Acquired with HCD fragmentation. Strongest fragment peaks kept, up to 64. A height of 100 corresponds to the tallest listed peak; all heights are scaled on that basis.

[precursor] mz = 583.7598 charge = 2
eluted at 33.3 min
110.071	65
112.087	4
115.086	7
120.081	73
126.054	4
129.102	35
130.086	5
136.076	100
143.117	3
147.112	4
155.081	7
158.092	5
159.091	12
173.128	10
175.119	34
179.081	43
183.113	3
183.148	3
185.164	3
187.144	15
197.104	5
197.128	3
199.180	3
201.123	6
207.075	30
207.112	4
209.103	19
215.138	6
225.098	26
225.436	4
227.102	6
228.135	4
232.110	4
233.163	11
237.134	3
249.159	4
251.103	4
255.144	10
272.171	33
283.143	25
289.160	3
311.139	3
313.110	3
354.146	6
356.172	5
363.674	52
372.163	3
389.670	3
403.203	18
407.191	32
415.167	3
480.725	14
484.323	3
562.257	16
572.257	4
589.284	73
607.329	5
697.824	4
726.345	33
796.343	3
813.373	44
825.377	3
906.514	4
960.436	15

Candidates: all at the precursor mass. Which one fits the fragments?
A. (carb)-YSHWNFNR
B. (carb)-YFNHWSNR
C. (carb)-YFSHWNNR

Option C.

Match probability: 99%
Identified fragments:
  175.119 y_1
  289.160 y_2
  403.203 y_3
  589.284 y_4
  726.345 y_5
  363.674 y_5^2+
  813.373 y_6
  407.191 y_6^2+
  960.436 y_7
  480.725 y_7^2+
  207.075 b_1
  354.146 b_2
  158.092 y_1-NH3
  572.257 y_4-NH3
  796.343 y_6-NH3
  179.081 a_1
  197.104 int(SH-CO)
  225.098 int(SH)
  372.163 int(FSH)
  110.071 imm(H)
  112.087 imm(R-NH3)
  120.081 imm(F)
  136.076 imm(Y)
  159.091 imm(W)